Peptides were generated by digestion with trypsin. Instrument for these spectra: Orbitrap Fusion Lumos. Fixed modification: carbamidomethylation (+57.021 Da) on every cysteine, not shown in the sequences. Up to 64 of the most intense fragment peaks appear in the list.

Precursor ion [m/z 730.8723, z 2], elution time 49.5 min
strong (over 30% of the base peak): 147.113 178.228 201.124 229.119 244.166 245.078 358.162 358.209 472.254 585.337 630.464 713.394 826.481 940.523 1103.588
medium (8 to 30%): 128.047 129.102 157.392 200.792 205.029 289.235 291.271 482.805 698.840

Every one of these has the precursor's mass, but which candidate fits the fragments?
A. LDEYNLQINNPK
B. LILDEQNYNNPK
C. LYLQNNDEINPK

A - LDEYNLQINNPK. The number of matched b and y ions is 11 for A, 4 for B and 3 for C.

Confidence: 0.99
Interpreted peaks:
- 713.394: y6
- 244.166: y2
- 229.119: b2
- 358.162: b3
- 585.337: y5
- 940.523: y8
- 826.481: y7
- 472.254: y4
- 201.124: a2
- 1103.588: y9
- 245.078: DE internal
- 147.113: y1
- 358.209: y3
- 129.102: y1-H2O